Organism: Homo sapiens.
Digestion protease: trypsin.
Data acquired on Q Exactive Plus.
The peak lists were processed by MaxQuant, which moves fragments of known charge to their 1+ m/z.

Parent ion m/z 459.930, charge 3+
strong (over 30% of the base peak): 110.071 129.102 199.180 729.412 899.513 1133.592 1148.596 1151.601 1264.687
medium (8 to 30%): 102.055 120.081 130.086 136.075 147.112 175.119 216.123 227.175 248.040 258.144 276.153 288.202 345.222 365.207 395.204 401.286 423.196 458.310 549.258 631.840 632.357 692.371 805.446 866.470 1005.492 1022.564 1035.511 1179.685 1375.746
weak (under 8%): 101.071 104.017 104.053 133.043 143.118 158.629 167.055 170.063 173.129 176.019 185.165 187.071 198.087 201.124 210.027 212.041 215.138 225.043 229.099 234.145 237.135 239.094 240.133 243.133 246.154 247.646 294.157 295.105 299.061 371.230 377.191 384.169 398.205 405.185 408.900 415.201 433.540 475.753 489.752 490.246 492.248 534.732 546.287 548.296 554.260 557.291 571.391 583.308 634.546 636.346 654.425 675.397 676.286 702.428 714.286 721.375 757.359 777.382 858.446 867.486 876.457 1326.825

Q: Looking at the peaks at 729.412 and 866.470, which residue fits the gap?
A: The interval measures 137.058 and matches histidine (H), residue mass 137.059.

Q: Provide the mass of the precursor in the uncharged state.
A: Subtract 1.00728 from the m/z and multiply the result by 3: 1376.768 Da.

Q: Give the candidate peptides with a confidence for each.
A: LIEGVHPGSLVEK - 99%

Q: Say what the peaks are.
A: 102.055 (immonium E), 110.071 (immonium H), 129.102 (y(1)-H2O), 130.086 (y(1)-NH3), 147.112 (y(1)), 173.129 (int. SL-CO), 187.071 (int. EG), 199.180 (a(2)), 201.124 (int. SL), 215.138 (int. IE-CO), 227.175 (b(2)), 237.135 (int. VH), 243.133 (int. IE), 258.144 (y(2)-H2O), 276.153 (y(2)), 294.157 (int. GVH), 365.207 (y(7)²⁺), 423.196 (int. EGVH), 583.308 (int. PGSLVE), 632.357 (y(6)), 729.412 (y(7)), 866.470 (y(8)), 1022.564 (y(10)), 1133.592 (y(11)-H2O), 1151.601 (y(11)), 1264.687 (y(12))